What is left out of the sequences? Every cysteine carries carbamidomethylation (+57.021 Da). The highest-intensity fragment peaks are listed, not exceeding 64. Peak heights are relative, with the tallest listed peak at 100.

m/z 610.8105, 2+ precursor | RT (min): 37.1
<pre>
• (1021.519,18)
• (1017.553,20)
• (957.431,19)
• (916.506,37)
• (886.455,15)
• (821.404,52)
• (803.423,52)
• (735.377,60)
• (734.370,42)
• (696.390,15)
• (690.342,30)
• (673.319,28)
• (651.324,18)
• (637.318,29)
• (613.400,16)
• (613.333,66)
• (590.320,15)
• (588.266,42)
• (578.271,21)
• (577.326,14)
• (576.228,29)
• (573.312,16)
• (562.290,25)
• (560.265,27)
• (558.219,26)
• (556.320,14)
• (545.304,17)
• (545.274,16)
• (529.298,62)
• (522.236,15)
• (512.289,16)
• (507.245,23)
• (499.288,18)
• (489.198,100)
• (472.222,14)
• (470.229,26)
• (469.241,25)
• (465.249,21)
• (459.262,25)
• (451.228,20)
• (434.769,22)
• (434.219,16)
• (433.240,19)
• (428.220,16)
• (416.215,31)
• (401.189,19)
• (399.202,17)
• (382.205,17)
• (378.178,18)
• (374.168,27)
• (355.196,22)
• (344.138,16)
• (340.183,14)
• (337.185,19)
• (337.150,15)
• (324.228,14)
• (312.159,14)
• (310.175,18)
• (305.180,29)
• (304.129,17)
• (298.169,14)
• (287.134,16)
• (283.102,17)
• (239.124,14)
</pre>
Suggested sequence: QASLSPFEDVK
ID confidence: confident
Formula: C54H85N13O19
Monoisotopic mass: 1219.6085 Da
Explained intensity: 15%
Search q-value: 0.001
Precursor neutral mass: 1219.606 Da
Stretches of unproven order: Q1-A2, F7-K11
Assigned peaks:
b3 287.134
b4-H2O 382.205
b5-H2O 469.241
b5-NH3 470.229
y5 637.318
y6 734.370
y7 821.404
b9-H2O 957.431
y9 1021.519

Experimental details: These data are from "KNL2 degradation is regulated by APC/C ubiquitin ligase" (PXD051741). Taxonomy: Arabidopsis thaliana. The sample: extract: IgG bead affinity purification, in-gel tryptic digest. Protease for the digest: trypsin. The peptides were measured on maXis.